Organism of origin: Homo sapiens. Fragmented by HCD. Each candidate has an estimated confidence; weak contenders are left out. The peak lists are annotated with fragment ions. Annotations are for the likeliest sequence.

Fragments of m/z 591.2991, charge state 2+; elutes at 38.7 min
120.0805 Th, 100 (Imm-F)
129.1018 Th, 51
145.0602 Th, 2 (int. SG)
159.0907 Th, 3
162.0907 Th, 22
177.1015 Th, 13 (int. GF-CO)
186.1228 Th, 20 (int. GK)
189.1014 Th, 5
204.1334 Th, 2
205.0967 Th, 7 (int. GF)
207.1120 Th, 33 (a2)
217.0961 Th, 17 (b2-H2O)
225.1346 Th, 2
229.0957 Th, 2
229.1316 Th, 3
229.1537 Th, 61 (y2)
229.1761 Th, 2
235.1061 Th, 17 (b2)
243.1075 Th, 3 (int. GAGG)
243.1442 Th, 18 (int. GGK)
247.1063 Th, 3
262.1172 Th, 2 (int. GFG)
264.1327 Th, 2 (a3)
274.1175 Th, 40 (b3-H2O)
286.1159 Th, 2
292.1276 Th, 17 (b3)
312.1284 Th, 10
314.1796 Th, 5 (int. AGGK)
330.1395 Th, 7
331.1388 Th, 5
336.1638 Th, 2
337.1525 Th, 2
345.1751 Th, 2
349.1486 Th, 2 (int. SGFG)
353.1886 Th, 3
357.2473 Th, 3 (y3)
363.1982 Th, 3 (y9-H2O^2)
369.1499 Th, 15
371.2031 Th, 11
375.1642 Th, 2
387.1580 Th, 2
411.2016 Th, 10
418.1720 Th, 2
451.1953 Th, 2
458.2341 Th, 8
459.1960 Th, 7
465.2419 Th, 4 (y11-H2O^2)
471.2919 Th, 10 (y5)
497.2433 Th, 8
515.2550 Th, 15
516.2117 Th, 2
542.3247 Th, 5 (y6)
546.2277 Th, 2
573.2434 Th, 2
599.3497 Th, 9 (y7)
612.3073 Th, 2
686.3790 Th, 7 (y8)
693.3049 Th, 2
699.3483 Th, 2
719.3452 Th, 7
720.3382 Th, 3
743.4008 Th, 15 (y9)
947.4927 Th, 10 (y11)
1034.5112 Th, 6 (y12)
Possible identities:
  FSGFGSGAGGKPL (confidence 99%)
Elemental formula: C54H80N14O16 | Calculated monoisotopic mass: 1180.5877 Da | Protein: Nuclear pore complex protein Nup50 (NUP50, Q9UKX7) | Residues: 73-85 | Organism: Homo sapiens | Precursor neutral mass: 1180.584 Da